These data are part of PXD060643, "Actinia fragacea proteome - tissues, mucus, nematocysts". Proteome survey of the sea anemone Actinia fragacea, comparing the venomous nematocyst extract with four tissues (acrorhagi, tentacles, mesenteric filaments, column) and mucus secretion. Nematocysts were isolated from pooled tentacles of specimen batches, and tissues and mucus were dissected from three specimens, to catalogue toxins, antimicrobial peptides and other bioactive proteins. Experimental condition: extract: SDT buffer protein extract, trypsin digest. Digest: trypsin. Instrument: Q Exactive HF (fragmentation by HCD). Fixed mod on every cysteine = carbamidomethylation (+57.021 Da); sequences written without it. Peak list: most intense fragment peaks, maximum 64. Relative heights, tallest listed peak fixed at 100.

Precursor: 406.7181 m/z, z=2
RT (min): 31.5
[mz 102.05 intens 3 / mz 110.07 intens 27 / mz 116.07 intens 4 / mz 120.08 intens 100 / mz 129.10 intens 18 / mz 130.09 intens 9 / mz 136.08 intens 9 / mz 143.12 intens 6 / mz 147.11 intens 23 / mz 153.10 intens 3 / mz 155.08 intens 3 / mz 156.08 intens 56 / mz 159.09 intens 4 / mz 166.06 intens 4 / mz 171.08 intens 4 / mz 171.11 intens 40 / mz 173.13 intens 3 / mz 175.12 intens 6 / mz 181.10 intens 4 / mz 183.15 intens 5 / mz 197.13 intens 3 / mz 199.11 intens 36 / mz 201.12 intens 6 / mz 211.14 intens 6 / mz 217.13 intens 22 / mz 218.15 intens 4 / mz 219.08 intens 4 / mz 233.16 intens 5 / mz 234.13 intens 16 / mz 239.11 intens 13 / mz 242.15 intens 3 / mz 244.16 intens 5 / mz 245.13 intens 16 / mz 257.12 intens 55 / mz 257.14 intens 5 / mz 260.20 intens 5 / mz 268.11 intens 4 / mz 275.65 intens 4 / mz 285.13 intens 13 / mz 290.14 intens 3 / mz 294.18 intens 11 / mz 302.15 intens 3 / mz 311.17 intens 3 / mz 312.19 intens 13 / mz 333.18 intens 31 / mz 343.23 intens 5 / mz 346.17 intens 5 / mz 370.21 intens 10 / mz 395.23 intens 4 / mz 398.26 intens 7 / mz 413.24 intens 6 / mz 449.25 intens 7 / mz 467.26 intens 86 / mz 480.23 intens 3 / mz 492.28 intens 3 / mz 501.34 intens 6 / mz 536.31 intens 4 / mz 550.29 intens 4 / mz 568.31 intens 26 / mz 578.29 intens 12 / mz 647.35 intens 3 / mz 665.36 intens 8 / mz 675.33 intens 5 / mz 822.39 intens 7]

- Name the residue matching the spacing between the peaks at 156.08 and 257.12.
  For a gap of 101.04, the match is threonine (T), with residue mass 101.05.

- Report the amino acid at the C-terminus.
  H = histidine.

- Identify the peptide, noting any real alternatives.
  FPTPITH - 0.99

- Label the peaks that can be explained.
  y1 +H at 156.08 | y2 +T at 257.12 | y3 +I at 370.21 | y4 +P at 467.26 | y4^2 at 234.13 | y5 +T at 568.31 | y6 +P at 665.36 | y6^2 at 333.18 | b2 +FP at 245.13 | b3 +T at 346.17 | y2-18 at 239.11 | y4-18 at 449.25 | y5-18 at 550.29 | y5-18^2 at 275.65 | y6-18 at 647.35 | a2 at 217.13 | int(PT-28) at 171.11 | int(PT-18) at 181.10 | int(PI-28) at 183.15 | int(PT) at 199.11 | int(PI) at 211.14 | int(TPI-18) at 294.18 | int(TPI) at 312.19 | int(TPIT) at 413.24 | H immonium at 110.07 | F immonium at 120.08

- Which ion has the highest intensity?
  m/z 120.08 is identified as F immonium, representing the immonium ion of phenylalanine.

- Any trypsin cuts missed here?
  The peptide contains none.